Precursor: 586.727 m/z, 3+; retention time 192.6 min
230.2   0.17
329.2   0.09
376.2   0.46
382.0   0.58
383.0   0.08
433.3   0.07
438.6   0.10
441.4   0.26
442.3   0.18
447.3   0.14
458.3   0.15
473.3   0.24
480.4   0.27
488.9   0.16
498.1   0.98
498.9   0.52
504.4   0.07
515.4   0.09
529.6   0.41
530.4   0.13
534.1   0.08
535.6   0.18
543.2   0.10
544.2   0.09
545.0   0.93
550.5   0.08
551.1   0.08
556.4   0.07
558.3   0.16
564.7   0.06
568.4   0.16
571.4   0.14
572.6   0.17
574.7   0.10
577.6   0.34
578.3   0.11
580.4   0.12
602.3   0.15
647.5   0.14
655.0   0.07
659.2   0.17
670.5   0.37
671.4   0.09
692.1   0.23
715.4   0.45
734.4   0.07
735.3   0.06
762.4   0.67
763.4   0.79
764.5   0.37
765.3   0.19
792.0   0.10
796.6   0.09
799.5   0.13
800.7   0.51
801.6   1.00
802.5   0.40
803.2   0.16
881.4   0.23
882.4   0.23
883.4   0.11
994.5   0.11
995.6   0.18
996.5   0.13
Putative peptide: [TMT6plex]-VILDELLK[TMT6plex]K[TMT6plex] (very likely); [TMT6plex]-VIIDELIK[TMT6plex]K[TMT6plex] (long shot)
Elemental formula: C74[13C]12H151N14[15N]3O20
Order not shown by the fragments: L6-K8
Interpreted peaks (first sequence):
329.2: b1
376.2: y1
480.4: y4++
504.4: b7-H2O++
545.0: y5++
602.3: y6++
659.2: y7++
670.5: b4
671.4: b4 iso1
692.1: b8++
715.4: y8++
799.5: b5

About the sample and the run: The biological material was derived from Rattus norvegicus. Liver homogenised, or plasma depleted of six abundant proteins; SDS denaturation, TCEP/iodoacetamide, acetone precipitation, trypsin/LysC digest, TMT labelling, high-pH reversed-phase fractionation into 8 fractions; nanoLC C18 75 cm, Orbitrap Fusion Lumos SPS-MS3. The sample: strain: Han Wistar (RjHan:WI); time: 12 weeks on diet; diet: CDAA and CSAA animals mixed in one TMT plex. The proteins were cleaved with trypsin. The mass spectrometer used was Orbitrap Fusion Lumos, with CID as the fragmentation method. MS2 resolution: low (0.5 m/z tolerance).